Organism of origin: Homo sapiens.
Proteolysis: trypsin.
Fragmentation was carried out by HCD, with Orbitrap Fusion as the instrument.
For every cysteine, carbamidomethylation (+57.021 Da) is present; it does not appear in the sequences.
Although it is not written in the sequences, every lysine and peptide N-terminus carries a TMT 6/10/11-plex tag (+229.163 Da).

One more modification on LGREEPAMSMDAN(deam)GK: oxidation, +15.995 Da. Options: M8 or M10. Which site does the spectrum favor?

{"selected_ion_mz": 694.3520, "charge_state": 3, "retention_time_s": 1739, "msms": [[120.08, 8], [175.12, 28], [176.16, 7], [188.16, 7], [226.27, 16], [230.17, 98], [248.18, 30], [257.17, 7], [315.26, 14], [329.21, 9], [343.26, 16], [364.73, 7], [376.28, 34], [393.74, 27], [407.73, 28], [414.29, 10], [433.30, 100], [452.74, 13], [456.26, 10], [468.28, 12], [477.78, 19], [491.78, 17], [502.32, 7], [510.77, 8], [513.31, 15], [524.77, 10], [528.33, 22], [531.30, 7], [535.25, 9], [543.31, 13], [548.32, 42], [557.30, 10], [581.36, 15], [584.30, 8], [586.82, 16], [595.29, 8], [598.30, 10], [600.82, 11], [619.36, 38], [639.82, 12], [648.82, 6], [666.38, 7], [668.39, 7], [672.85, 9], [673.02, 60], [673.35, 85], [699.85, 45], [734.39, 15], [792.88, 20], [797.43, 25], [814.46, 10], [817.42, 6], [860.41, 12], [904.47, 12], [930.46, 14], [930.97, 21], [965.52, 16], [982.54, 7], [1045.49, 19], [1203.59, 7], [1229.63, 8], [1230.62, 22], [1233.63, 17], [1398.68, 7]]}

The modification resides on M10; written in full, LGREEPAMSM(ox)DAN(deam)GK. With the modification on M10 there is a fit to b8 2+ at 557.30 and b9 2+ at 600.82; with it on M8 there is not.

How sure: 98%
Identified fragments: 376.28 (y1) | 433.30 (y2) | 548.32 (y3) | 619.36 (y4) | 734.39 (y5) | 343.26 (b1) | 814.46 (b5) | 407.73 (b5 2+) | 456.26 (b6 2+) | 982.54 (b7) | 491.78 (b7 2+) | 557.30 (b8 2+) | 600.82 (b9 2+) | 531.30 (y3-NH3) | 817.42 (y6-CH4SO) | 1203.59 (y10-CH4SO) | 668.39 (b4-NH3) | 797.43 (b5-NH3) | 965.52 (b7-NH3) | 1398.68 (b11-CH4SO) | 315.26 (a1) | 673.02 (parent-CH4SO 3+) | 230.17 (cleaved tag) | 673.35 (parent-CH4SO 3+ M+1)